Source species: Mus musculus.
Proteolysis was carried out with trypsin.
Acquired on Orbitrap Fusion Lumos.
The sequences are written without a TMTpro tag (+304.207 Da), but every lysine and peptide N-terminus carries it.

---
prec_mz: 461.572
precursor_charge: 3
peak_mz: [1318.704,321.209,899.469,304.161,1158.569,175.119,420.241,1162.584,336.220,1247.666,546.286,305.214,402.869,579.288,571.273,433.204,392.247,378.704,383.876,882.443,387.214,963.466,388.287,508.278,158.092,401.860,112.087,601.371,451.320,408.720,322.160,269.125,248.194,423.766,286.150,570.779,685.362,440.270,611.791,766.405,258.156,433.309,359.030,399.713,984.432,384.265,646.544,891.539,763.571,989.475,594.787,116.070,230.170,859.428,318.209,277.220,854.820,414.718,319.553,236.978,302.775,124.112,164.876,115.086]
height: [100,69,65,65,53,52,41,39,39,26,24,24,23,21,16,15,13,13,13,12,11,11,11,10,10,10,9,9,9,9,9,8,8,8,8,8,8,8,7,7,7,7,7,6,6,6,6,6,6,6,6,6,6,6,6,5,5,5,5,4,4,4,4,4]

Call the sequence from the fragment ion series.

Precursor record: m/z 461.572 | charge 3+ | neutral mass 1381.694 Da.

Series: y; read from: C-terminus; start: water plus a proton (19.018):
y1 175.119: +156.101 = R
y2 304.161: +129.042 = E
y3 433.204: +129.043 = E
y4 546.286: +113.082 = L/I
y(n) 963.466: +417.180 = an open gap
Going from the last y ion to the whole peptide (MH+): 419.24 = D with the terminal +304.21

Result: D<gap 417.180>LEER, incomplete where a mass is shown. Any L could be I.

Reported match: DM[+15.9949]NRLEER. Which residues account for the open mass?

417.180 Da is M[+15.9949]NR, whose residues add up to 417.179.
Whole peptide: calculated 1381.694 Da, measured 1381.694.

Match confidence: very strong
Fragment ions: 175.119 -> y1 | 304.161 -> y2 | 433.204 -> y3 | 546.286 -> y4 | 408.720 -> y6²⁺ | 963.466 -> y7 | 420.241 -> b1 | 158.092 -> y1-NH3 | 286.150 -> y2-H2O | 685.362 -> y5-NH3 | 399.713 -> y6-H2O²⁺ | 899.469 -> y7-CH4SO | 392.247 -> a1 | 112.087 -> R-NH3 immonium | 305.214 -> intact tag